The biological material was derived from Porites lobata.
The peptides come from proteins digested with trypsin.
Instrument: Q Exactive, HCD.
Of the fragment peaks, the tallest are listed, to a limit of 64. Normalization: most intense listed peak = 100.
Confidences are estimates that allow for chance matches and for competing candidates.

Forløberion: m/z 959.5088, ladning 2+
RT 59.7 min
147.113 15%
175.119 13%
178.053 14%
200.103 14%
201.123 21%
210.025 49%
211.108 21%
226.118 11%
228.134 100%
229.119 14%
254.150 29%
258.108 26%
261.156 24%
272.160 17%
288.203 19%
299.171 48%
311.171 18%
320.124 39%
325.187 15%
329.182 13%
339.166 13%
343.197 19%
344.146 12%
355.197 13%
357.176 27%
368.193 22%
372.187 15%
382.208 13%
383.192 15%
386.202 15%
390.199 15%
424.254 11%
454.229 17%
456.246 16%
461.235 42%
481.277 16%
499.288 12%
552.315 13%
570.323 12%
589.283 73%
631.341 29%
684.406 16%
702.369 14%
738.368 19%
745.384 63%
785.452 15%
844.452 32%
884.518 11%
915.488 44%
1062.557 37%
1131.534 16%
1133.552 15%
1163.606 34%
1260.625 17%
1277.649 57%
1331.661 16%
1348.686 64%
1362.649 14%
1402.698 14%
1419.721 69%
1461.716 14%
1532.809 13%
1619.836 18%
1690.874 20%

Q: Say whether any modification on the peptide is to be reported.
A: No, there is none to report.

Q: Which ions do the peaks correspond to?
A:
- y1, 147.113
- internal QA, 200.103
- internal SL, 201.123
- b2-NH3, 211.108
- b2, 228.134
- internal ASL-H2O, 254.150
- y2, 261.156
- internal ASL, 272.160
- b3, 299.171
- internal ASLA, 343.197
- b4-H2O, 368.193
- y3-H2O, 372.187
- b4, 386.202
- y3, 390.199
- y4, 461.235
- b5-H2O, 481.277
- b5, 499.288
- b6-H2O, 552.315
- b6, 570.323
- y6, 631.341
- y7, 745.384
- y8, 844.452
- y9, 915.488
- y10, 1062.557
- y11, 1163.606
- y12-NH3, 1260.625
- y12, 1277.649
- y13-NH3, 1331.661
- y13, 1348.686
- y14-NH3, 1402.698
- y14, 1419.721
- y15, 1532.809
- y16, 1619.836
- y17, 1690.874

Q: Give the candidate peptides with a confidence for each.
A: {"VQASLAANTFAVNGLAENK": "high, 99%"}
Likely also present: EGAVVVDC[Carbamidomethyl]GINVIPDETK, charge 2, m/z 957.98; its peaks: b3 258.108, b4 357.176, b5 456.246, y5 589.283, y6 702.369